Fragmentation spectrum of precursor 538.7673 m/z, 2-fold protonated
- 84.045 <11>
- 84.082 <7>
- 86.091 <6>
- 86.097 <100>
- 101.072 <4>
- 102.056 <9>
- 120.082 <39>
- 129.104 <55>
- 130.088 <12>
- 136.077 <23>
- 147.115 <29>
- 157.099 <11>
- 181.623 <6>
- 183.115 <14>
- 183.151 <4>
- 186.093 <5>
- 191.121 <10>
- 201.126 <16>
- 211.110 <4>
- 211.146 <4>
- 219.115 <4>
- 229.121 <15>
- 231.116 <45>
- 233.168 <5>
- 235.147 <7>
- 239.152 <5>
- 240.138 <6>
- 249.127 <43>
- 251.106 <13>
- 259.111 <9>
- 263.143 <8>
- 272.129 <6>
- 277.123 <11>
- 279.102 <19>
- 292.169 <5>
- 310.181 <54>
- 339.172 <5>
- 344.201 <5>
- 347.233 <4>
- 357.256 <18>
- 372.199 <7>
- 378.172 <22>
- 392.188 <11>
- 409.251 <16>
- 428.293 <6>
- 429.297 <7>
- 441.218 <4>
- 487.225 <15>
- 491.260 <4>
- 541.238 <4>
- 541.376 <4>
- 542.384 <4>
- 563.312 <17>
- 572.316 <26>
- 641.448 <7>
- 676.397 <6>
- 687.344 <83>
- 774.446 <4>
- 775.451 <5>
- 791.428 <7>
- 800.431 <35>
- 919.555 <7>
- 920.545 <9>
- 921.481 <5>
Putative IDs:
* EFIDYVYK (confident, 99%)
Molecular formula: C53H73N9O15
Calculated mass: 1075.5226 Da
Precursor mass error: -2.4 ppm
Share of listed intensity explained: 73%
Measured neutral mass: 1075.520 Da
Stretches of unproven order: E1-F2
Assigned peaks: 84.045: immonium E-H2O, 84.082: immonium K-NH3, 86.097: immonium L/I, 102.056: a1, 120.082: immonium F, 129.104: y1-H2O, 130.088: y1-NH3, 136.077: immonium Y, 147.115: y1, 201.126: int(ID-CO), 229.121: int(ID), 235.147: int(YV-CO), 249.127: a2, 251.106: int(DY-CO), 259.111: b2-H2O, 263.143: int(YV), 277.123: b2, 279.102: int(DY), 292.169: y2-H2O, 310.181: y2, 372.199: b3-H2O, 378.172: int(DYV), 392.188: int(IDY), 409.251: y3, 487.225: b4-H2O, 491.260: int(IDYV), 541.238: int(DYVY), 572.316: y4, 687.344: y5, 800.431: y6

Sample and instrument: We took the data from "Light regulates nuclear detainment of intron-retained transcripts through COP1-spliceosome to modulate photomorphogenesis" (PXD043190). Sampled organism(s): Arabidopsis thaliana. Conditions of this sample: genotype: DCS2 overexpression (YFP tag); treatment: immunoprecipitation bait DCS2 (YFP tag). Proteins were cut into peptides with trypsin. The measurements used Orbitrap Fusion as the mass spectrometer and HCD for fragmentation.